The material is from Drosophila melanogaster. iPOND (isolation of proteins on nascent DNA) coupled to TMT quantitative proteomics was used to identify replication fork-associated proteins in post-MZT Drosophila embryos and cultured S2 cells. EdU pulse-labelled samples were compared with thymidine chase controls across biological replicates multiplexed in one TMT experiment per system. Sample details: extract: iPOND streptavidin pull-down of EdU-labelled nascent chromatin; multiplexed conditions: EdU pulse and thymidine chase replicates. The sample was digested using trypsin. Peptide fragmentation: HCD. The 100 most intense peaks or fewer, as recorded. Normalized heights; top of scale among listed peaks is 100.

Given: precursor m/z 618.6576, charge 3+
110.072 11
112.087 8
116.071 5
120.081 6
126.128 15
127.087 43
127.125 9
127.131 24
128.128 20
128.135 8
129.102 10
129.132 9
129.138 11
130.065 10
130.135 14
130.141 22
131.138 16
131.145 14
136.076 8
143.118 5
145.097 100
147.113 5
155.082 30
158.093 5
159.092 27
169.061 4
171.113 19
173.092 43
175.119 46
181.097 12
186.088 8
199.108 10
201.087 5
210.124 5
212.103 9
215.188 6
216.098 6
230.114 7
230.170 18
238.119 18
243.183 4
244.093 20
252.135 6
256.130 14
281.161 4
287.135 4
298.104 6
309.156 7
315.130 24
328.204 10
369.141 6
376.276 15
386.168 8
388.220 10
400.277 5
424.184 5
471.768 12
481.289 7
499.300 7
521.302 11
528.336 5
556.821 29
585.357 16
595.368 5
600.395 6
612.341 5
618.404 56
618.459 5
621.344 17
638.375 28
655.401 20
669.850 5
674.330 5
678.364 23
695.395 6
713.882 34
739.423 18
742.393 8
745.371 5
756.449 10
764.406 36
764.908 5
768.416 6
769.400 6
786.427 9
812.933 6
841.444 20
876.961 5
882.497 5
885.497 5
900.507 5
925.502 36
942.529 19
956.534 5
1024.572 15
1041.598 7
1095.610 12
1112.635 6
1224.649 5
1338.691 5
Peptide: TAGPTANEAVWTPNLRR [high, 99%]
Calculated monoisotopic mass: 1852.9544 Da | Precursor mass error: -1.8 ppm | Cleavages seen: 13 of 16 | Protein's organism: Drosophila melanogaster | Neutral mass: 1852.951 Da
Assignments:
| m/z | ion |
|---|---|
| 145.10 | a2 |
| 175.12 | y1 |
| 173.09 | b2 |
| 764.41 | y13²⁺ |
| 925.50 | y7-NH3 |
| 713.88 | y12²⁺ |
| 155.08 | b2-H2O |
| 556.82 | y9²⁺ |
| 638.38 | y5-NH3 |
| 159.09 | Imm-W |
| 315.13 | int. ANE |
| 127.13 | reporter ion |
| 678.36 | y11²⁺ |
| 130.14 | reporter ion |
| 128.13 | reporter ion |
| 841.44 | y15²⁺ |
| 655.40 | y5 |
| 244.09 | int. NE |
| 942.53 | y7 |
| 171.11 | int. AV |
| 238.12 | int. GPT-H2O |
| 739.42 | y6-NH3 |
| 621.34 | y10²⁺ |
| 131.14 | reporter ion |
| 126.13 | reporter ion |
| 1024.57 | y8-NH3 |
| 256.13 | int. GPT |
| 130.14 | reporter ion |
| 131.15 | reporter ion |
| 181.10 | int. PT-H2O |
| 471.77 | y7²⁺ |
| 1095.61 | y9-NH3 |
| 129.14 | reporter ion |
| 521.30 | y8²⁺ |
| 756.45 | y6 |
| 328.20 | y5²⁺ |
| 199.11 | int. PT |
| 129.13 | reporter ion |
| 212.10 | b3-H2O |
| 127.13 | reporter ion |
| 112.09 | Imm-R-NH3 |
| 186.09 | int. AN |
| 128.14 | reporter ion |
| 386.17 | int. ANEA |
| 230.11 | b3 |
| 481.29 | int. PNLR |
| 1041.60 | y8 |
| 309.16 | b4-H2O |
| 1112.64 | y9 |
| 812.93 | y14²⁺ |
| 216.10 | int. NE-CO |
| 764.91 | y13²⁺ iso1 |
| 876.96 | y16²⁺ |
| 143.12 | int. AV-CO |
| 612.34 | y10-H2O²⁺ |
| 669.85 | y11-NH3²⁺ |
| 158.09 | y1-NH3 |
| 201.09 | int. EA |
| 1338.69 | y11-NH3 |
| 1224.65 | y10-NH3 |
| 287.14 | int. TAN |